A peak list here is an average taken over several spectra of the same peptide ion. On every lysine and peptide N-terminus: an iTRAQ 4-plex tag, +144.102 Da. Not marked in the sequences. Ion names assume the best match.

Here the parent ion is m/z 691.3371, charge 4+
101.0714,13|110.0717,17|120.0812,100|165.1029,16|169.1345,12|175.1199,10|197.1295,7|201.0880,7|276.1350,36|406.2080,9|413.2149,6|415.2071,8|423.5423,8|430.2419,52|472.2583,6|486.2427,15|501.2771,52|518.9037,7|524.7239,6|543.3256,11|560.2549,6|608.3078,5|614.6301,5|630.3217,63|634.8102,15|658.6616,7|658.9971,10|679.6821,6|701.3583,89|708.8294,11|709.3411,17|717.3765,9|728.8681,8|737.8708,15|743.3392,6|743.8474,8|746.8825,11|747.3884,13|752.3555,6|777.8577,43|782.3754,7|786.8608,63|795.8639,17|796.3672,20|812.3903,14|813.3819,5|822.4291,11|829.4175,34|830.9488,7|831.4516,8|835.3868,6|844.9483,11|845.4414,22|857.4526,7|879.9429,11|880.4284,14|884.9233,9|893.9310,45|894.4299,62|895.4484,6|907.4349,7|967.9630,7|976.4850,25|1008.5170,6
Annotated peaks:
175.12  y1 +R
430.24  y4 +PSA
501.28  y5 +A
630.32  y6 +E
701.36  y7 +A
829.42  y8 +Q
415.21  y8²⁺
976.49  y9 +F
907.43  b7
708.83  b12²⁺
752.36  b13²⁺ +S
795.86  b14²⁺ +S
893.93  b16²⁺ +PV
413.21  y4-NH3
812.39  y8-NH3
406.21  y8-H2O²⁺
486.24  b4-H3PO4
743.34  b13-H2O²⁺
743.85  b13-NH3²⁺
746.88  b14-H3PO4²⁺
786.86  b14-H2O²⁺
835.39  b15-H2O²⁺
844.95  b16-H3PO4²⁺
884.92  b16-H2O²⁺
169.13  PV-CO internal
197.13  PV internal
201.09  AE internal
276.14  FQ internal
472.26  PVFQ internal
101.07  imm. Q
110.07  imm. H
120.08  imm. F
709.34  b12²⁺ iso1
747.39  b14-H3PO4²⁺ iso1
796.37  b14²⁺ iso1
813.38  y8-NH3 iso1
894.43  b16²⁺ iso1
Likeliest peptide: SNS(+79.97)APLIHGLSDSSPVFQAEAPSAR
Match confidence: tentative, 60%
Alternatives: S(+79.97)NSAPLIHGLSDSSPVFQAEAPSAR (doubtful, 35%)
Organism: Mus musculus

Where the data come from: The biological material was derived from Mus musculus. Which fragmentation method? HCD.